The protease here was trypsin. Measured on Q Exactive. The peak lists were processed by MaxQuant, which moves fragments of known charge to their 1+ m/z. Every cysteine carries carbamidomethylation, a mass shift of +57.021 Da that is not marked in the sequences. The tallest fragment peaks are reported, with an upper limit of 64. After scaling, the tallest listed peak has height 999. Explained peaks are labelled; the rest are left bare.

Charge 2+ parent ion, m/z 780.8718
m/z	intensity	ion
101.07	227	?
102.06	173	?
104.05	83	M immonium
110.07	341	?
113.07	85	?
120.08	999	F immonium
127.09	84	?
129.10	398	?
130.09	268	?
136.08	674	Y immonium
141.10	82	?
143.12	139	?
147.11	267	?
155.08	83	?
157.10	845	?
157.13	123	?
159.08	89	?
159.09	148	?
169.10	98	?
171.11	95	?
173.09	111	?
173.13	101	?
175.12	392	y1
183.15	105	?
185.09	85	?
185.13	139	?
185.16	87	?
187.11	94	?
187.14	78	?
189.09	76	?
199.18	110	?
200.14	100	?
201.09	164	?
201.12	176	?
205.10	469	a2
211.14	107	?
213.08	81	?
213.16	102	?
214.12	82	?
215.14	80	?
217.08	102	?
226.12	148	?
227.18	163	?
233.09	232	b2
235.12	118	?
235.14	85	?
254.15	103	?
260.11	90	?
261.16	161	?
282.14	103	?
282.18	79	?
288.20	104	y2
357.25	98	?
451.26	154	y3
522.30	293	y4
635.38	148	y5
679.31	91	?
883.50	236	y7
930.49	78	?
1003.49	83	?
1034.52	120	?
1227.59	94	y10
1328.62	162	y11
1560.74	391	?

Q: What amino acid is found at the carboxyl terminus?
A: Arginine (R).

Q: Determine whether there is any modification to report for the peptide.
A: The answer is no.

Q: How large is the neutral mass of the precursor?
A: With 1.00728 as the proton mass, (m/z − 1.00728) × 2 = 1559.729 Da.

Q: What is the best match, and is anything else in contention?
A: {"TMTDNDTFLAYLR": 0.99}

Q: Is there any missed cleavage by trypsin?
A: None were missed.

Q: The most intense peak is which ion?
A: The identity of the m/z 120.08 peak is F immonium: the immonium ion of phenylalanine.

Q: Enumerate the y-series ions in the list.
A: y1, y2, y3, y4, y5, y7, y10 and y11.

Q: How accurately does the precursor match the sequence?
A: The computed m/z is 780.8718; the error is therefore 0.0 ppm.